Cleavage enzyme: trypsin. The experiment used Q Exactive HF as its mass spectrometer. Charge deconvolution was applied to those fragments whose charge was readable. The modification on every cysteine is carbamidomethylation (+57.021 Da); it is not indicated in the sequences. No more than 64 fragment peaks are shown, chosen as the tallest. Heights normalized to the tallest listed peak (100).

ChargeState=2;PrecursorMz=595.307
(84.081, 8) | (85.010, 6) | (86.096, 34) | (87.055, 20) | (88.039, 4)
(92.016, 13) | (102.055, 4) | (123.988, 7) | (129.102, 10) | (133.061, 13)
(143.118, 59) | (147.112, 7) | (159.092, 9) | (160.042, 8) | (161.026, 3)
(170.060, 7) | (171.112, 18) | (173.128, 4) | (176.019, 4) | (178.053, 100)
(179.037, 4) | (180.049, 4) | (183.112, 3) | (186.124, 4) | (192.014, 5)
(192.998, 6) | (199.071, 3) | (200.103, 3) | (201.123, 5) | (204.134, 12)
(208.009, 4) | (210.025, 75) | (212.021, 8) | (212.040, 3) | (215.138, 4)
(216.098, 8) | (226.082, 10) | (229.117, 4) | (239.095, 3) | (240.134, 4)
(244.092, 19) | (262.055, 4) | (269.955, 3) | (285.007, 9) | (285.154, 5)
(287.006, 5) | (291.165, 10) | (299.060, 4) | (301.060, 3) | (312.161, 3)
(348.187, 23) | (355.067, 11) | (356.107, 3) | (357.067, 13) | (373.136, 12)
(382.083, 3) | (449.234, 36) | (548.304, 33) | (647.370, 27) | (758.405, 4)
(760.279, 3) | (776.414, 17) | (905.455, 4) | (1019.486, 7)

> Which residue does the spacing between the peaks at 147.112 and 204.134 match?
Delta = 57.022; match: glycine (G) (residue mass 57.021).

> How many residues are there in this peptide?
A total of 12 residues.

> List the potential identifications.
#1 GLNEEVVTGSGK	99%

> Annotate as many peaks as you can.
K-NH3 immonium (84.081); L/I immonium (86.096); N immonium (87.055); E immonium (102.055); y1-H2O (129.102); a2 (143.118); y1 (147.112); b2 (171.112); y2-H2O (186.124); y2 (204.134); b3 (285.154); y3 (291.165); y4 (348.187); int NEE (373.136); y5 (449.234); y6 (548.304); y7 (647.370); y8-H2O (758.405); y8 (776.414); y9 (905.455)

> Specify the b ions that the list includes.
b2 and b3.

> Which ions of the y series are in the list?
y1, y2, y3, y4, y5, y6, y7, y8 and y9.